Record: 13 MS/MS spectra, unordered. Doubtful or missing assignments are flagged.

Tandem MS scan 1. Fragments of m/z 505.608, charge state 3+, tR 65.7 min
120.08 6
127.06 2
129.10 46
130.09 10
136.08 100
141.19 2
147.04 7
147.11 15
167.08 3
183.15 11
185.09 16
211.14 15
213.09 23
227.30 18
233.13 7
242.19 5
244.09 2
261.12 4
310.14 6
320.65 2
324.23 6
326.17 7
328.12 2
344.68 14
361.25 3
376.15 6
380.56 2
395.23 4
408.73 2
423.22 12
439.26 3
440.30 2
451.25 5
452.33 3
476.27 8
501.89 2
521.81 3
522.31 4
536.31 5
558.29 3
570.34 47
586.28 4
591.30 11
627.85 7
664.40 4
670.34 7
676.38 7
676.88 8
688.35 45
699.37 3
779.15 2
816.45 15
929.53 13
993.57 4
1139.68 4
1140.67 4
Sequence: YPDPLIKPN(deam)DTIK
Confidence: firm
Alternatives: -
Modified residues: deamidation on N9; Monoisotopic mass: 1513.8028 Da; Matched intensity: 91%; Order not shown by the fragments: T11-I12
Matched peaks: 136.08 = imm(Y) | 570.34 = y10(2+) | 129.10 = y1-H2O | 688.35 = y6 | 213.09 = internal PD | 185.09 = internal PD-CO | 816.45 = y7 | 147.11 = y1 | 211.14 = internal PL | 344.68 = y6(2+) | 929.53 = y8 | 423.22 = internal PDPL | 591.30 = y5 | 183.15 = internal PL-CO | 130.09 = y1-NH3 | 676.88 = y12(2+) isotope | 476.27 = y4 | 670.34 = y6-H2O | 233.13 = a2 | 326.17 = internal DPL | 627.85 = y11(2+) | 676.38 = y12(2+) | 376.15 = b3 | 324.23 = internal PLI | 310.14 = internal PDP | 242.19 = y2-H2O | 451.25 = y12(3+) | 536.31 = internal PDPLI | 1140.67 = y10 isotope | 664.40 = internal PDPLIK | 261.12 = b2 | 1139.68 = y10 | 586.28 = b5 | 522.31 = y9(2+) isotope | 439.26 = internal DPLI | 521.81 = y9(2+) | 452.33 = internal PLIK | 699.37 = b6 | 361.25 = y3 | 558.29 = a5 | 408.73 = y7(2+) | 328.12 = internal PN(deam)D | 380.56 = y10(3+)

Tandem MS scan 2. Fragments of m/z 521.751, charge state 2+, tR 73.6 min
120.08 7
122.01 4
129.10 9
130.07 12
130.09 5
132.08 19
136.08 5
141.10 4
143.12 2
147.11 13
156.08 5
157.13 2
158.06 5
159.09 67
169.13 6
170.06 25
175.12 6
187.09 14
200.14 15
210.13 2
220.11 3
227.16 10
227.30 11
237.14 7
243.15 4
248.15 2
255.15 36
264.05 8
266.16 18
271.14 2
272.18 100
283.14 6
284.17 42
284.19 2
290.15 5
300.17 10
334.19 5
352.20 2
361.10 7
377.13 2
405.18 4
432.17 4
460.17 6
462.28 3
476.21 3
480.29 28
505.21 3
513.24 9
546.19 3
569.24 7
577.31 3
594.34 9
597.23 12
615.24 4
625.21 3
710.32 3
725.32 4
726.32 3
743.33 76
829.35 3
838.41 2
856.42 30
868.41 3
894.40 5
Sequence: WIC(mmts)NPVHK
Confidence: firm
Alternatives: -
Modified residues: methylthio (MMTS) blocking on C3; Monoisotopic mass: 1041.4888 Da; Matched intensity: 62%; Order not shown by the fragments: P5-V6
Matched peaks: 272.18 = a2 | 743.33 = y6 | 159.09 = imm(W) | 284.17 = y2 | 856.42 = y7 | 480.29 = y4 | 266.16 = y2-H2O | 147.11 = y1 | 300.17 = b2 | 513.24 = parent-NH3(2+) | 594.34 = y5 | 129.10 = y1-H2O | 264.05 = internal C(mmts)N | 361.10 = internal C(mmts)NP | 237.14 = internal VH | 460.17 = internal C(mmts)NPV | 130.09 = y1-NH3 | 334.19 = internal PVH | 462.28 = y4-H2O | 577.31 = y5-NH3 | 546.19 = b4-NH3 | 377.13 = internal IC(mmts)N

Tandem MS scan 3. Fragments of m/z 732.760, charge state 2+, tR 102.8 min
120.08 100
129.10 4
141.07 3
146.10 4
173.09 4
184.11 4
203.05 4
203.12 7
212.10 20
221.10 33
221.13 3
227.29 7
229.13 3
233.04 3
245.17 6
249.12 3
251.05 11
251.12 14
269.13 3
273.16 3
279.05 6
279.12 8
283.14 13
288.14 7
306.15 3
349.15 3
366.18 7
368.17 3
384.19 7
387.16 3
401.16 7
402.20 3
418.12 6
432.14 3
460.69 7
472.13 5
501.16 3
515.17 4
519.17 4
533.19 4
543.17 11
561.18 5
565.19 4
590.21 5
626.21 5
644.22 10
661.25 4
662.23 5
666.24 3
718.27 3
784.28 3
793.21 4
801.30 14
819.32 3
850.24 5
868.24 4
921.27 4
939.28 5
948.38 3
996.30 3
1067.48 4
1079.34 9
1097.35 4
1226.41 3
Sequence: EC(mmts)PNATC(mmts)GAGTFMA
Confidence: firm
Alternatives: -
Modified residues: methylthio (MMTS) blocking on C2 and methylthio (MMTS) blocking on C7; Monoisotopic mass: 1463.5012 Da; Matched intensity: 70%; Order not shown by the fragments: E1-C2, P3-A5, C7-G8, M13-A14
Matched peaks: 120.08 = imm(F) | 221.10 = y2 | 212.10 = internal PN | 251.12 = internal FM-CO | 283.14 = internal PNA | 543.17 = b5-H2O | 251.05 = a2 | 644.22 = b6-H2O | 1079.34 = b11-H2O | 279.12 = internal FM | 288.14 = internal GTF-H2O | 384.19 = internal PNAT | 279.05 = b2 | 939.28 = b9 | 472.13 = b4-H2O | 561.18 = b5 | 662.23 = b6 | 590.21 = internal PNATC(mmts)G | 850.24 = b8-H2O | 1097.35 = b11 | 533.19 = a5 | 173.09 = internal AT | 184.11 = internal PN-CO | 868.24 = b8 | 921.27 = b9-H2O | 793.21 = b7-H2O | 432.14 = internal C(mmts)PNA | 996.30 = b10 | 221.13 = internal TF-CO | 368.17 = y3 | 306.15 = internal GTF | 1226.41 = b12-H2O | 249.12 = internal TF

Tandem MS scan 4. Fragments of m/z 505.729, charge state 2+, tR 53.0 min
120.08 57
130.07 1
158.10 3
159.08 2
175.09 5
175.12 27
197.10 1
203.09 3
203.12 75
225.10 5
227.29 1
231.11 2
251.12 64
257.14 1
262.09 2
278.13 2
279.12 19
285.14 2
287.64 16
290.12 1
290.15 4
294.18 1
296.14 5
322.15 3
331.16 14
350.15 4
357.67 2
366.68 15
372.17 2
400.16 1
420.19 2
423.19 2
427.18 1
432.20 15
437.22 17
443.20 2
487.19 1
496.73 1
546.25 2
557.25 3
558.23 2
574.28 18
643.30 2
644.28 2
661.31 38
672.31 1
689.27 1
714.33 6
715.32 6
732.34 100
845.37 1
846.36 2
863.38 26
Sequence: FMASHFDR
Confidence: firm
Alternatives: -
Modified residues: none; Monoisotopic mass: 1009.4440 Da; Matched intensity: 85%; Order not shown by the fragments: none
Matched peaks: 732.34 = y6 | 251.12 = a2 | 120.08 = imm(F) | 661.31 = y5 | 175.12 = y1 | 863.38 = y7 | 279.12 = b2 | 574.28 = y4 | 437.22 = y3 | 287.64 = y4(2+) | 366.68 = y6(2+) | 432.20 = y7(2+) | 331.16 = y5(2+) | 715.32 = y6-NH3 | 714.33 = y6-H2O | 296.14 = internal ASH | 225.10 = internal SH | 175.09 = internal MA-CO | 290.15 = y2 | 350.15 = b3 | 557.25 = y4-NH3 | 203.09 = internal MA | 322.15 = y5-H2O(2+) | 357.67 = y6-H2O(2+) | 423.19 = y7-H2O(2+) | 443.20 = internal ASHF | 278.13 = internal ASH-H2O | 644.28 = y5-NH3 | 846.36 = y7-NH3 | 285.14 = internal HF | 159.08 = internal AS | 643.30 = y5-H2O | 372.17 = internal SHF | 420.19 = y3-NH3 | 845.37 = y7-H2O | 487.19 = internal SHFD | 496.73 = parent-H2O(2+) | 400.16 = internal HFD | 290.12 = internal MAS | 197.10 = internal SH-CO | 257.14 = internal HF-CO | 427.18 = internal MASH

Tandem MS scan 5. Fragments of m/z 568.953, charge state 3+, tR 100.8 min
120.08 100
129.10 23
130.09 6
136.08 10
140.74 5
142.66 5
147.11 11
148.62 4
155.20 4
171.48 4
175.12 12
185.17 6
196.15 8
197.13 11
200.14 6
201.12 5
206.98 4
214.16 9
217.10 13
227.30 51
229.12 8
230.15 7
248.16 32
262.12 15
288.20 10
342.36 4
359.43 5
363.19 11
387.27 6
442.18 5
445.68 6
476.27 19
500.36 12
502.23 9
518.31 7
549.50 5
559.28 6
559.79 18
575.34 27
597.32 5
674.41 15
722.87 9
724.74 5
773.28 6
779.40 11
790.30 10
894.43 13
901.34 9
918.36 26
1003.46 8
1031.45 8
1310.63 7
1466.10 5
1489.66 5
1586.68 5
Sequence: FNLDYDQIVVLDTK with a sodium ion in place of a proton (+21.982 Da) (unlocalised)
Confidence: good
Alternatives: -
Matched peaks: 120.08 = imm(F) | 248.16 = y2 | 575.34 = y5 | 918.36 = b7 | 129.10 = y1-H2O | 476.27 = y4 | 674.41 = y6 | 262.12 = b2 | 147.11 = y1 | 779.40 = y13(2+) | 363.19 = y3 | 136.08 = imm(Y) | 790.30 = b6 | 901.34 = b7-NH3 | 1031.45 = b8 | 229.12 = internal LD | 230.15 = y2-H2O | 130.09 = y1-NH3 | 773.28 = b6-NH3 | 201.12 = internal LD-CO | 597.32 = y10(2+)

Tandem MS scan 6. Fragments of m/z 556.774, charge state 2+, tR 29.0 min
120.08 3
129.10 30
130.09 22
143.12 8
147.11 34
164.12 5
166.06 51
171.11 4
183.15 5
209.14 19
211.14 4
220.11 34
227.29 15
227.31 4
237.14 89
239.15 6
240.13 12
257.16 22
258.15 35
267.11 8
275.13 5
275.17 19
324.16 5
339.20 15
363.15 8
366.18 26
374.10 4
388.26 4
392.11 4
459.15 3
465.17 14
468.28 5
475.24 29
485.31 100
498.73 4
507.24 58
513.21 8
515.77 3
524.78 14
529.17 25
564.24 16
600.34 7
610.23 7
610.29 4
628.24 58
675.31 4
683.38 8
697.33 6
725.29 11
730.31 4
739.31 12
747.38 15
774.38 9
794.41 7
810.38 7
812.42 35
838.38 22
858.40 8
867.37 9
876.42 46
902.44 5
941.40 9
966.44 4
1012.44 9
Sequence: VHEM(ox)DPLQK
Confidence: firm
Alternatives: -
Modified residues: oxidation on M4; Monoisotopic mass: 1111.5332 Da; Matched intensity: 78%; Order not shown by the fragments: none
Matched peaks: 485.31 = y4 | 237.14 = b2 | 628.24 = b5 | 507.24 = y8(2+) | 876.42 = y7 | 812.42 = y7-CH4SO | 258.15 = y2-NH3 | 147.11 = y1 | 129.10 = y1-H2O | 475.24 = y8-CH4SO(2+) | 366.18 = b3 | 529.17 = internal HEM(ox)D | 838.38 = b7 | 257.16 = y2-H2O | 130.09 = y1-NH3 | 275.17 = y2 | 209.14 = a2 | 564.24 = b5-CH4SO | 339.20 = internal PLQ | 747.38 = y6 | 524.78 = parent-CH4SO(2+) | 725.29 = b6 | 774.38 = b7-CH4SO | 858.40 = y7-H2O | 683.38 = y6-CH4SO | 267.11 = internal HE | 363.15 = b6(2+) | 513.21 = b4 | 810.38 = a7 | 600.34 = y5 | 610.23 = b5-H2O | 468.28 = y4-NH3 | 183.15 = internal PL-CO | 902.44 = b8-CH4SO | 374.10 = internal EM(ox)D-H2O | 211.14 = internal PL | 966.44 = b8 | 388.26 = y3 | 498.73 = y8-NH3(2+) | 392.11 = internal EM(ox)D

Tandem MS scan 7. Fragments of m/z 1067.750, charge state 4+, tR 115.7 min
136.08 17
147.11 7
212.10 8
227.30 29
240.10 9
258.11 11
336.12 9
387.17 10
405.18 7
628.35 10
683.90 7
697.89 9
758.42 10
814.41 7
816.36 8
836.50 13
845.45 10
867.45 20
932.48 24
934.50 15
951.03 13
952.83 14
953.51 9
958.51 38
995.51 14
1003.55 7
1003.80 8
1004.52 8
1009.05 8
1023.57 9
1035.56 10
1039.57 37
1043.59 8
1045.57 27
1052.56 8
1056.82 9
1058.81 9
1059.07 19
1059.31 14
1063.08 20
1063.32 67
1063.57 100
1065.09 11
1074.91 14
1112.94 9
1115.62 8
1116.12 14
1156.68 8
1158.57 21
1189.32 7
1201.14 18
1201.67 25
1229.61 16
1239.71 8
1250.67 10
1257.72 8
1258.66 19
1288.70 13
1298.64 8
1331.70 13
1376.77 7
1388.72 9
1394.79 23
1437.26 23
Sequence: YGDYFGITVAGYPEAHPDVIGEN(deam)GLASNEAYQSDLEYLK isolated at M+1
Confidence: tentative
Alternatives: YGDYFGITVAGYPEAHPDVIGENGLASNEAYQSDLEYLK isolated at M+2 - speculative; YGDYFGITVAGYPEAHPDVIGENGLASN(deam)EAYQSDLEYLK isolated at M+1 - speculative
The extra dalton could be deamidation or an isotope peak.
Matched peaks under the best match: 1158.57 = y9 | 867.45 = y7 | 136.08 = imm(Y) | 1229.61 = y10 | 995.51 = y8 | 336.12 = b3 | 816.36 = b7 | 147.11 = y1

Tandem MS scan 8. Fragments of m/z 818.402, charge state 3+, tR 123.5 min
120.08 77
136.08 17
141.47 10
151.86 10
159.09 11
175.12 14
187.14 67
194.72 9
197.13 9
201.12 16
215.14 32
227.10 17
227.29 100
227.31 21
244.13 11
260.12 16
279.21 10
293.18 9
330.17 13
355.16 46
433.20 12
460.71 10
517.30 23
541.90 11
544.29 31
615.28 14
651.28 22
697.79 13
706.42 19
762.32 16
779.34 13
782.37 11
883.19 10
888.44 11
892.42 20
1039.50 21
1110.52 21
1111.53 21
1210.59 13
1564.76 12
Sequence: SATLDTWLPEQVAFIQSMGNDK isolated at M+2
Confidence: good
Alternatives: -
Modified residues: none; Monoisotopic mass: 2450.1788 Da; Matched intensity: 41%; Order not shown by the fragments: S1-T3, L4-L8, P9-V12, S17-M18, G19-K22
Matched peaks: 120.08 = imm(F) | 355.16 = internal PEQ | 651.28 = y6 | 1111.53 = y10 isotope | 1110.52 = y10 | 1039.50 = y9 | 892.42 = y8 | 260.12 = b3 | 762.32 = y7-NH3 | 330.17 = internal TLD | 779.34 = y7 | 433.20 = y4 | 244.13 = y2-H2O | 782.37 = y14(2+) | 888.44 = b8 | 159.09 = imm(W)

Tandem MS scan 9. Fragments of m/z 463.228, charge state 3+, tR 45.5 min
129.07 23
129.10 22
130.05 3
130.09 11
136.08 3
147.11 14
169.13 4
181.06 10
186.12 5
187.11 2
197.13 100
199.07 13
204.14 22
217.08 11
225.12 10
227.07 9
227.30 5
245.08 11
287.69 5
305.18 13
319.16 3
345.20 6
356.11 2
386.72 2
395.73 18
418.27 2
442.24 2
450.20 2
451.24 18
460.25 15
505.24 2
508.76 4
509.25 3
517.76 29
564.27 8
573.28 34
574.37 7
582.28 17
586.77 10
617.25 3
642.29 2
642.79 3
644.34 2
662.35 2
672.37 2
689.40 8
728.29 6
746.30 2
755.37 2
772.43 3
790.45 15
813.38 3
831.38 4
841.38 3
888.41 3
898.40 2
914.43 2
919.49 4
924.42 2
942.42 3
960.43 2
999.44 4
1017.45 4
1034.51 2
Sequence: (pyro)-EIEDETDRITGK
Confidence: fair
Alternatives: -
Matched peaks: 197.13 = a2 | 573.28 = y10-H2O(2+) | 517.76 = y9(2+) | 204.14 = y2 | 129.10 = y1-H2O | 395.73 = y7(2+) | 451.24 = y8-H2O(2+) | 582.28 = y10(2+) | 460.25 = y8(2+) | 790.45 = y7 | 147.11 = y1 | 199.07 = internal TD-H2O | 305.18 = y3 | 130.09 = y1-NH3 | 217.08 = internal TD | 245.08 = internal ED | 225.12 = b2 | 227.07 = internal ED-H2O | 689.40 = y6 | 574.37 = y5 | 345.20 = y6(2+) | 186.12 = y2-H2O | 287.69 = y5(2+) | 508.76 = y9-H2O(2+) | 919.49 = y8 | 509.25 = y9-NH3(2+) | 772.43 = y7-H2O | 1034.51 = y9 | 386.72 = y7-H2O(2+) | 187.11 = y2-NH3 | 418.27 = y4 | 672.37 = y6-NH3

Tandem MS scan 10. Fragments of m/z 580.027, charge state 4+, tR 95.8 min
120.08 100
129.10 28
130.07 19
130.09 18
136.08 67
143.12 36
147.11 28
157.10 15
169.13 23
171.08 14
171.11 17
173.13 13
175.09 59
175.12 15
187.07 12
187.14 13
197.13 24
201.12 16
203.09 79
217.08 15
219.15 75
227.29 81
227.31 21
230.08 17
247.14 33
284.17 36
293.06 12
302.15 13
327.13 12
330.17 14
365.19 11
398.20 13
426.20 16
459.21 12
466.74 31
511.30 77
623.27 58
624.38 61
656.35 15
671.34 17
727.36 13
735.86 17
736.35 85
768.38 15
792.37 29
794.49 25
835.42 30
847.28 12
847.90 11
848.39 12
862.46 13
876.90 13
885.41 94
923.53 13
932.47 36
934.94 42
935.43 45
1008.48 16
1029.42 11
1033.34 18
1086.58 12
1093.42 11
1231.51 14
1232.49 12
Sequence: MAVFVGESGDTDYEGLLGGLHK with a sodium ion in place of a proton (+21.982 Da); the site is not settled
Confidence: good
Alternatives: -
Matched peaks: 120.08 = imm(F) | 885.41 = y17(2+) | 203.09 = b2 | 511.30 = y5 | 219.15 = internal VF-CO | 136.08 = imm(Y) | 624.38 = y6 | 175.09 = a2 | 934.94 = y18(2+) | 284.17 = y2 | 143.12 = internal AV-CO | 247.14 = internal VF | 792.37 = y15(2+) | 147.11 = y1 | 129.10 = y1-H2O | 794.49 = y8 | 130.09 = y1-NH3 | 171.11 = internal AV | 1008.48 = y19(2+) | 157.10 = internal VG | 217.08 = internal ES | 1231.51 = b12 | 923.53 = y9 | 302.15 = b3 | 876.90 = y17-NH3(2+) | 187.07 = internal GE | 848.39 = y16-NH3(2+) | 365.19 = internal GGLH | 847.90 = y16-H2O(2+)

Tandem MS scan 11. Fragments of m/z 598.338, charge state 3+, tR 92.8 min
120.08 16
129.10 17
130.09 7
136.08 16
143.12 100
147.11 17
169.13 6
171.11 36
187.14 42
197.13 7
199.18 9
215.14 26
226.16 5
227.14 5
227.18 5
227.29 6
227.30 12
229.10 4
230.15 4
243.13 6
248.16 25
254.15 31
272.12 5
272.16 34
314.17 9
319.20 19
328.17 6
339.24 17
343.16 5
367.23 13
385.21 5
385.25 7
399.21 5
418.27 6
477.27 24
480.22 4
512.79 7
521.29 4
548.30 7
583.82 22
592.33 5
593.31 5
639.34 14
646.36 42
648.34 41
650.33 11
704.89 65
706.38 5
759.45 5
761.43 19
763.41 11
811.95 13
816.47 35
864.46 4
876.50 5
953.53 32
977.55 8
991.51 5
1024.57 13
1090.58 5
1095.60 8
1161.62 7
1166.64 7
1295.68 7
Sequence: GLTLIEAAAHGLPMVATK
Confidence: firm
Alternatives: -
Modified residues: none; Monoisotopic mass: 1791.9917 Da; Matched intensity: 85%; Order not shown by the fragments: G1-L2, P13-M14
Matched peaks: 143.12 = a2 | 704.89 = y14(2+) | 187.14 = internal LT-CO | 646.36 = y6 | 648.34 = y13(2+) | 171.11 = b2 | 816.47 = y8 | 272.16 = b3 | 953.53 = y9 | 254.15 = b3-H2O | 215.14 = internal LT | 248.16 = y2 | 477.27 = y9(2+) | 583.82 = y12(2+) | 319.20 = y3 | 761.43 = y15(2+) | 129.10 = y1-H2O | 147.11 = y1 | 639.34 = y13-H2O(2+) | 367.23 = b4-H2O | 811.95 = y16(2+) | 1024.57 = y10 | 199.18 = internal LI-CO | 314.17 = internal IEA | 1095.60 = y11 | 977.55 = b10 | 548.30 = y11(2+) | 512.79 = y10(2+) | 1295.68 = y13 | 1166.64 = y12 | 130.09 = y1-NH3 | 197.13 = internal LT-H2O | 385.25 = b4 | 418.27 = y4 | 243.13 = internal IE | 328.17 = internal PMV | 385.21 = internal IEAA | 759.45 = y7 | 592.33 = parent-H2O(3+) | 399.21 = internal GLPM | 227.18 = internal LI | 272.12 = internal EAA | 343.16 = internal EAAA | 229.10 = internal PM | 230.15 = y2-H2O

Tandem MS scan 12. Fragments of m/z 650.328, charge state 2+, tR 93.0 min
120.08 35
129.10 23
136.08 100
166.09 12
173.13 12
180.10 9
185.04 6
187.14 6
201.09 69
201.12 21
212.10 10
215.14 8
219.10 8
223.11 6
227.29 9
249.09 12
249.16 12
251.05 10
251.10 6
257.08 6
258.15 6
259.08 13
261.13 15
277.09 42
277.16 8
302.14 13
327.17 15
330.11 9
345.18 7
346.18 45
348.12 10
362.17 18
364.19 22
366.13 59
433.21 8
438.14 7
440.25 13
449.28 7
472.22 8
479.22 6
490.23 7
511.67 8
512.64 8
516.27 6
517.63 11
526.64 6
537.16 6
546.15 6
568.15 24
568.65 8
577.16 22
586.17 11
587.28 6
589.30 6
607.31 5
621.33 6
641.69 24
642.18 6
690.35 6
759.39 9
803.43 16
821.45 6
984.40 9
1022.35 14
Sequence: LSYLSGVTIM(ox)EA
Confidence: firm
Alternatives: -
Modified residues: oxidation on M10; Monoisotopic mass: 1298.6428 Da; Matched intensity: 60%; Order not shown by the fragments: L1-S2, L4-G6, V7-T8, E11-A12
Matched peaks: 136.08 = imm(Y) | 201.09 = y2-H2O | 366.13 = y3 | 346.18 = b3-H2O | 277.09 = internal M(ox)E | 364.19 = b3 | 201.12 = b2 | 362.17 = internal TIM(ox) | 803.43 = b8-H2O | 261.13 = internal IM(ox) | 302.14 = y3-CH4SO | 259.08 = internal M(ox)E-H2O | 249.16 = internal YL-CO | 173.13 = a2 | 249.09 = internal M(ox)E-CO | 348.12 = y3-H2O | 759.39 = y8-CH4SO | 277.16 = internal YL | 215.14 = internal TI | 219.10 = y2 | 345.18 = internal SGVT | 258.15 = internal LSG | 479.22 = y4 | 251.10 = internal SY | 821.45 = b8 | 621.33 = b6 | 187.14 = internal TI-CO | 223.11 = internal SY-CO | 516.27 = y5-CH4SO

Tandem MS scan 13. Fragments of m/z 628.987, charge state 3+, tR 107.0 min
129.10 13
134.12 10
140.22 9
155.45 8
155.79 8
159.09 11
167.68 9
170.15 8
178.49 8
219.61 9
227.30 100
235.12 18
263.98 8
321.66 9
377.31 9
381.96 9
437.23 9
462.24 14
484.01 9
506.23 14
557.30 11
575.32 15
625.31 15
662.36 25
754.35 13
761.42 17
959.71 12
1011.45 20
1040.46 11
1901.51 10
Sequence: PHYNLEQELVSLWEK
Confidence: firm
Alternatives: -
Modified residues: none; Monoisotopic mass: 1883.9418 Da; Matched intensity: 40%; Order not shown by the fragments: P1-H2, Y3-L5, Q7-E8, W13-K15
Matched peaks: 662.36 = y5 | 1011.45 = b8 | 235.12 = b2 | 761.42 = y6 | 625.31 = b5 | 575.32 = y4 | 506.23 = b8(2+) | 462.24 = y3 | 754.35 = b6 | 129.10 = y1-H2O | 159.09 = imm(W)

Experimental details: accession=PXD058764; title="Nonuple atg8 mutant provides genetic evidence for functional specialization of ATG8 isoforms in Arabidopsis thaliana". Sample from Arabidopsis thaliana. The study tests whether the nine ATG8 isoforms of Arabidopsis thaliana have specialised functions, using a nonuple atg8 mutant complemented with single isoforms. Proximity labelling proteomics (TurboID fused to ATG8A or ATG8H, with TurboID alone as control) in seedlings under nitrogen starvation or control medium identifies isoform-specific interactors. Sample details: strain: Col-0; material: seedlings, 7-day-old; extract: streptavidin pull-down of biotinylated proteins, on-bead trypsin digest. The digesting enzyme was trypsin. Precursors were fragmented using HCD; instrument: Orbitrap Exploris 480.